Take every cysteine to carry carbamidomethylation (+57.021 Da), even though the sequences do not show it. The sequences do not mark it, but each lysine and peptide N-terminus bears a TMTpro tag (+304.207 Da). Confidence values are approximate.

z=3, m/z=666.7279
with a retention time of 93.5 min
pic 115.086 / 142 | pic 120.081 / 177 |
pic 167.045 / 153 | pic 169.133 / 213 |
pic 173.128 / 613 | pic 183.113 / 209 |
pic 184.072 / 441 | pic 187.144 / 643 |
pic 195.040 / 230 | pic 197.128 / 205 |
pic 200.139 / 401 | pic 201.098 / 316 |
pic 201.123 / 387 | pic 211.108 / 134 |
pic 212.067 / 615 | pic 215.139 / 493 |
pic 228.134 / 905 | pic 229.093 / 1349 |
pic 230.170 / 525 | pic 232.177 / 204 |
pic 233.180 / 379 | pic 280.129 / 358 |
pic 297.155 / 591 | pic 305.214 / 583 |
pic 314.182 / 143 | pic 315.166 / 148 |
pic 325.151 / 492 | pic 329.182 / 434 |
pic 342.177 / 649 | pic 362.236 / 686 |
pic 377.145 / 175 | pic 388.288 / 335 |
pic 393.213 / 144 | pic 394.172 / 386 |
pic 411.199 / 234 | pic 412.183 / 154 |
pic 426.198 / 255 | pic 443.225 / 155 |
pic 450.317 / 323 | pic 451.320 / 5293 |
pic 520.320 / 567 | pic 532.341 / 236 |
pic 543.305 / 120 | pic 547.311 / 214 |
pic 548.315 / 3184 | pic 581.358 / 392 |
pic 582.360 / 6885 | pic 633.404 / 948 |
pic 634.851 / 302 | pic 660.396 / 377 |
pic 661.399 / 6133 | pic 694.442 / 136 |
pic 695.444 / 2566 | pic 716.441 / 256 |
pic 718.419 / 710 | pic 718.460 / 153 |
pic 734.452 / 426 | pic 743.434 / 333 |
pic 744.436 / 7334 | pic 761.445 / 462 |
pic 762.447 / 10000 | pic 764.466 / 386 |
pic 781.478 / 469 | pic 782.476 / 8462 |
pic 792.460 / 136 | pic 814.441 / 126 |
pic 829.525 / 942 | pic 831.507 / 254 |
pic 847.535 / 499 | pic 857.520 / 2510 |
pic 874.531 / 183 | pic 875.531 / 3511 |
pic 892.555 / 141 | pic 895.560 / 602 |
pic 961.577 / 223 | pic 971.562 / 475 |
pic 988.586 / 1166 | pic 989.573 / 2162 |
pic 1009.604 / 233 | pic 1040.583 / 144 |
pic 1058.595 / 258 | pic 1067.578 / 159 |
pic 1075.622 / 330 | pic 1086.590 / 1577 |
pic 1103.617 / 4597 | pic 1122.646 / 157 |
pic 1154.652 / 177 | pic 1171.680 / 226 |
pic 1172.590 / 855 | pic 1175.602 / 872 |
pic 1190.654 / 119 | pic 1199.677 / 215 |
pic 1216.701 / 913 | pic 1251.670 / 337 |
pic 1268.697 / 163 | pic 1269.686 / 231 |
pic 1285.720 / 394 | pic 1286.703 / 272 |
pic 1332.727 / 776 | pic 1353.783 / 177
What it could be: {"GWLTINNISLMK": "99%"}
Mods: only the fixed ones
Formula: C79[13C]14H154N18[15N]4O23S
Theoretical neutral mass: 1997.1629 Da
Explained intensity: 82%
Cleavages seen: 11 of 11
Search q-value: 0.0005
Species: Rattus norvegicus
Precursor neutral mass: 1997.162 Da
Residues whose order the peaks leave open: none
Peak labels:
173.128: int IS-CO
183.113: int IS-H2O
187.144: int LT-CO
197.128: int LT-H2O
200.139: int IN-CO
201.098: int NN-CO
201.123: int IS
215.139: int LT
228.134: int IN
229.093: int NN
297.155: int NIS-H2O
305.214: cleaved tag
315.166: int NIS
329.182: int TIN
342.177: int INN
362.236: b1
443.225: int TINN
451.320: y1
520.320: a2
548.315: b2
582.360: y2
633.404: a3
661.399: b3
695.444: y3
734.452: a4
744.436: b4-H2O
762.447: b4
764.466: y4-H2O
782.476: y4
847.535: a5
857.520: b5-H2O
875.531: b5
895.560: y5
961.577: a6
971.562: b6-H2O
989.573: b6
1009.604: y6
1075.622: a7
1086.590: b7-NH3
1103.617: b7
1199.677: b8-NH3
1216.701: b8
1285.720: b9-H2O
1286.703: b9-NH3

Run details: Source organism: Rattus norvegicus. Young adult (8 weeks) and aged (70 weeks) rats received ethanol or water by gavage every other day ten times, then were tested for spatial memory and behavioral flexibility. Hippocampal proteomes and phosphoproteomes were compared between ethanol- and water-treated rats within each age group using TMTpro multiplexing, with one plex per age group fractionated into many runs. Recorded for this sample: material: hippocampus; time: aged (70 weeks old at start); tmt mix: ethanol gavage and water gavage rats; fraction: 2. Protein cleavage by trypsin. MS used: Q Exactive HF.